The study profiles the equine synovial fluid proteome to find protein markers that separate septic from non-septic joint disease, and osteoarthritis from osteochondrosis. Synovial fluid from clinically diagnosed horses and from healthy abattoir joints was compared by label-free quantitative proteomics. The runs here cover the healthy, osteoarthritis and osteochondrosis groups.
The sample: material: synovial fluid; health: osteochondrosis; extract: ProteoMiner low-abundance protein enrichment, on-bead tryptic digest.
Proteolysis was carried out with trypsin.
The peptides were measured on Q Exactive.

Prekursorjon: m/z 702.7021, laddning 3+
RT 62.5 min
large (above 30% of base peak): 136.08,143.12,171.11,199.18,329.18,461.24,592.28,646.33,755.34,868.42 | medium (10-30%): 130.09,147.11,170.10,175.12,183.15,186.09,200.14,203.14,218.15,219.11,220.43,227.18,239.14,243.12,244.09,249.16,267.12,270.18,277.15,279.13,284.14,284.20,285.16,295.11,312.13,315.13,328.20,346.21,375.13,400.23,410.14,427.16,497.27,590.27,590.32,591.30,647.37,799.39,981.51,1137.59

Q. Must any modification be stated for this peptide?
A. Negative.

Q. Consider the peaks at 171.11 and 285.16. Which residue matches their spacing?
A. The gap equals 114.05 and corresponds to asparagine (N), which has a residue mass of 114.04.

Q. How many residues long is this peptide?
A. Residue count: 20.

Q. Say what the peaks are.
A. 147.11 y1 +K; 218.15 y2 +A; 346.21 y3 +Q; 461.24 y4 +D; 592.28 y5 +M; 755.34 y6 +Y; 868.42 y7 +I; 981.51 y8 +L; 1137.59 y10 +GV; 171.11 b2 +VA; 285.16 b3 +N; 799.39 b8; 130.09 y1-NH3; 200.14 y2-H2O; 328.20 y3-H2O; 329.18 y3-NH3; 143.12 a2; 186.09 AN internal; 199.18 LI-CO internal; 227.18 LI internal; 244.09 DQ internal; 249.16 IY-CO internal; 267.12 YM-CO internal; 270.18 GVL internal; 277.15 IY internal; 295.11 YM internal; 315.13 NAE internal; 375.13 MDQ internal; 410.14 YMD internal; 136.08 imm Y

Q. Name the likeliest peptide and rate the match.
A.
  VANAESLNAVGVLIYMDQAK (prob. 99%)

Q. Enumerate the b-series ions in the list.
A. b2, b3 and b8.